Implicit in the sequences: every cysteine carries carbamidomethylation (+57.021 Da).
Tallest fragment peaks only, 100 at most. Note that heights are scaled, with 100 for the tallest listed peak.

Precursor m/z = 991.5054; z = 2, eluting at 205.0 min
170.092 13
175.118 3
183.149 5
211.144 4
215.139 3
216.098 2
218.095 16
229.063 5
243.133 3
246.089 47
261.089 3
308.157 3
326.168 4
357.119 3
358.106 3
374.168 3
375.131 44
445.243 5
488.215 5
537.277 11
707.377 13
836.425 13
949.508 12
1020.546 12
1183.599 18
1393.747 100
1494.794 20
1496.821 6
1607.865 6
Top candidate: NMELTPIYAIEAVGSFAR 99%
Formula: C89H140N22O27S
Precursor mass error: -0.8 ppm
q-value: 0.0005
Neutral mass: 1980.996 Da
Marked peaks: y13 1393.747, b2 246.089, b3 375.131, y14 1494.794, y11 1183.599, a2 218.095, y8 836.425, y7 707.377, y10 1020.546, y9 949.508, y5 537.277, y15 1607.865, internal PI-CO 183.149, b4 488.215, b2-NH3 229.063, internal PIYA 445.243, internal PI 211.144, internal LT 215.139, internal ME 261.089, b3-H2O 357.119, b3-NH3 358.106, y1 175.118, internal EL 243.133

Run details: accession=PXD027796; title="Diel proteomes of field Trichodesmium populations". Sample details: organism: Trichodesmium; material: colonies of mixed morphology; setting: open ocean surface, subtropical Atlantic; extract: SDS protein extract, tryptic digest. Proteolytic enzyme: trypsin. Which instrument? Q Exactive HF.